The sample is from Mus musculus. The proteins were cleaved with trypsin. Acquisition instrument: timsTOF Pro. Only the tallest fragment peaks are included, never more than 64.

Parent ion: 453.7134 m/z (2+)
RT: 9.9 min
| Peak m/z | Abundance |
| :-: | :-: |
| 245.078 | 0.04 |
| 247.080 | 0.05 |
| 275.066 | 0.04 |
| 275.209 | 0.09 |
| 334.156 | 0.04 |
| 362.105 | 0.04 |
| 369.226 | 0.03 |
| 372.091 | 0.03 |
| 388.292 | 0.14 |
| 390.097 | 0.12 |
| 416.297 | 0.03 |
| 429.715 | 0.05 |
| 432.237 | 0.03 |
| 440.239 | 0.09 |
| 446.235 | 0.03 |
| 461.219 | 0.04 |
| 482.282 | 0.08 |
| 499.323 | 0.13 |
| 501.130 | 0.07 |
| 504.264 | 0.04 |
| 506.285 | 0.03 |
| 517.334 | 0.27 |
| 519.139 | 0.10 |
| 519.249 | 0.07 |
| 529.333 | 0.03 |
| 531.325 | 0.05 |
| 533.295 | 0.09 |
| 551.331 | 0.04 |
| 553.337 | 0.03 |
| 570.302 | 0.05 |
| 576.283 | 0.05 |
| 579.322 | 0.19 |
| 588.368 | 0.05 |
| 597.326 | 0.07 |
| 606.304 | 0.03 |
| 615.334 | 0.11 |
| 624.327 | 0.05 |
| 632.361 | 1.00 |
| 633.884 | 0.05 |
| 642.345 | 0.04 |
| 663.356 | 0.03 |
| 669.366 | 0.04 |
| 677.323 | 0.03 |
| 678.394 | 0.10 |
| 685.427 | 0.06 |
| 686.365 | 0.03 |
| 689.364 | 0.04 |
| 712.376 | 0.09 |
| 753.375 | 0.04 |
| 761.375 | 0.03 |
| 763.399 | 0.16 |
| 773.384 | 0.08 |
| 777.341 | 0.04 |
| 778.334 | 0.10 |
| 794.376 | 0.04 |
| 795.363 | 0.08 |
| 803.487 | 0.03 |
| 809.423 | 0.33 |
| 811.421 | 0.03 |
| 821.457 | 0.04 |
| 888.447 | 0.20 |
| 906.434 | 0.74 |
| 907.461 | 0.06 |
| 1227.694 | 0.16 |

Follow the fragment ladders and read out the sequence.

A neutral mass of 905.412 Da follows from the precursor at m/z 453.7134 with charge 2+.

The y ladder begins at 19.018 (water plus a proton) and is read from the C-terminus:
y2 275.209: +256.191 = perhaps K + K
y3 388.292: +113.083 = L/I
y4 517.334: +129.042 = E
y5 632.361: +115.027 = D
y6 763.399: +131.038 = M
The gap from the last y ion to the whole peptide (MH+) is 143.02, which corresponds to D with the terminal +27.99

Reading from the N-terminal end, the b series starts at a proton (1.007):
b2 275.066: +274.059 = a gap consistent with C(+57.02) + N
b3 390.097: +115.031 = D
b4 519.139: +129.042 = E
(MH+ - H2O) less the final b ion: 369.27 = unidentified residues

Putting the steps together: [Formyl]-DMDEL<gap 256.191>. This is not a full sequence. L stands for leucine or isoleucine, which have the same mass.

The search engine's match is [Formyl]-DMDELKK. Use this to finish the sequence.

KK weighs 256.190, for the gap of 256.191.
Whole peptide: calculated 905.416 Da, measured 905.412.

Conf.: 0.85
Peak assignments: 632.361 y5; 517.334 y4; 763.399 y6; 388.292 y3; 499.323 y4-H2O; 390.097 b3; 615.334 y5-NH3; 519.139 b4; 275.209 y2; 501.130 b4-H2O; 362.105 a3; 275.066 b2